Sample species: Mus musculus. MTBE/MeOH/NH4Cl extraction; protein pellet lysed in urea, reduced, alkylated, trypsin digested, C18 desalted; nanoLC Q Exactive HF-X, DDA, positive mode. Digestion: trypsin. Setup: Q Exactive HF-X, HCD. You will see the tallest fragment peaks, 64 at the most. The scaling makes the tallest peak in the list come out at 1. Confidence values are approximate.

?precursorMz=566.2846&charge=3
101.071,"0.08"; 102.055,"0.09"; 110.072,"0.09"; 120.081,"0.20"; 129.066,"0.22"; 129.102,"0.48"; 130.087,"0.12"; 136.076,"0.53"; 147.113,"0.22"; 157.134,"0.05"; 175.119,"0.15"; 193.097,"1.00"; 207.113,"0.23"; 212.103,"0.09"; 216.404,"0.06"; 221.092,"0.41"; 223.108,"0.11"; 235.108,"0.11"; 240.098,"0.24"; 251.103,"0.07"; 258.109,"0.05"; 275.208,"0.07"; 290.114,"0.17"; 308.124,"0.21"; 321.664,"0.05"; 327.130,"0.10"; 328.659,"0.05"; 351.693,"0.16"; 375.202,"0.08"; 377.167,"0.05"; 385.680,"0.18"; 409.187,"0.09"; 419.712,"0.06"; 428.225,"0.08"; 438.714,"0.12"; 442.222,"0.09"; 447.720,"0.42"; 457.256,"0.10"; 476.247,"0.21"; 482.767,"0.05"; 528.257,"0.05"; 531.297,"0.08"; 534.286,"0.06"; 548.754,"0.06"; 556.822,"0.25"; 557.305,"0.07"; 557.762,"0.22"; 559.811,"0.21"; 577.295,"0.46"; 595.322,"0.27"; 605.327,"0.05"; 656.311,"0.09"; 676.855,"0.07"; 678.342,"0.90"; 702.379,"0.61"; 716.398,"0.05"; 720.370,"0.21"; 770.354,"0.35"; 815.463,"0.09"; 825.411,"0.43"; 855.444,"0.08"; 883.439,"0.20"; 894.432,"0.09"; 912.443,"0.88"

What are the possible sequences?
EQSYAGPHELYFKK
Conf.: near certain, 99%
Other possibilities: none close

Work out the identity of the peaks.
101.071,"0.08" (imm Q); 102.055,"0.09" (a1); 110.072,"0.09" (imm H); 120.081,"0.20" (imm F); 129.066,"0.22" (n/a); 129.102,"0.48" (y1-H2O); 130.087,"0.12" (y1-NH3); 136.076,"0.53" (imm Y); 147.113,"0.22" (y1); 157.134,"0.05" (n/a); 175.119,"0.15" (n/a); 193.097,"1.00" (n/a); 207.113,"0.23" (n/a); 212.103,"0.09" (n/a); 216.404,"0.06" (n/a); 221.092,"0.41" (n/a); 223.108,"0.11" (n/a); 235.108,"0.11" (n/a); 240.098,"0.24" (b2-H2O); 251.103,"0.07" (n/a); 258.109,"0.05" (b2); 275.208,"0.07" (y2); 290.114,"0.17" (n/a); 308.124,"0.21" (n/a); 321.664,"0.05" (n/a); 327.130,"0.10" (b3-H2O); 328.659,"0.05" (n/a); 351.693,"0.16" (n/a); 375.202,"0.08" (n/a); 377.167,"0.05" (n/a); 385.680,"0.18" (n/a); 409.187,"0.09" (n/a); 419.712,"0.06" (n/a); 428.225,"0.08" (n/a); 438.714,"0.12" (n/a); 442.222,"0.09" (n/a); 447.720,"0.42" (n/a); 457.256,"0.10" (n/a); 476.247,"0.21" (n/a); 482.767,"0.05" (y7++); 528.257,"0.05" (n/a); 531.297,"0.08" (y8++); 534.286,"0.06" (n/a); 548.754,"0.06" (n/a); 556.822,"0.25" (n/a); 557.305,"0.07" (n/a); 557.762,"0.22" (n/a); 559.811,"0.21" (n/a); 577.295,"0.46" (n/a); 595.322,"0.27" (y10++); 605.327,"0.05" (n/a); 656.311,"0.09" (n/a); 676.855,"0.07" (y11++); 678.342,"0.90" (n/a); 702.379,"0.61" (n/a); 716.398,"0.05" (n/a); 720.370,"0.21" (y12++); 770.354,"0.35" (n/a); 815.463,"0.09" (n/a); 825.411,"0.43" (n/a); 855.444,"0.08" (n/a); 883.439,"0.20" (n/a); 894.432,"0.09" (n/a); 912.443,"0.88" (n/a)
Looks chimeric with: GYSFTTTAER [z=2] - 175.119 (y1); 221.092 (b2); 308.124 (b3); 375.202 (y3); 476.247 (y4); 577.295 (y5); 678.342 (y6); 825.411 (y7); 912.443 (y8)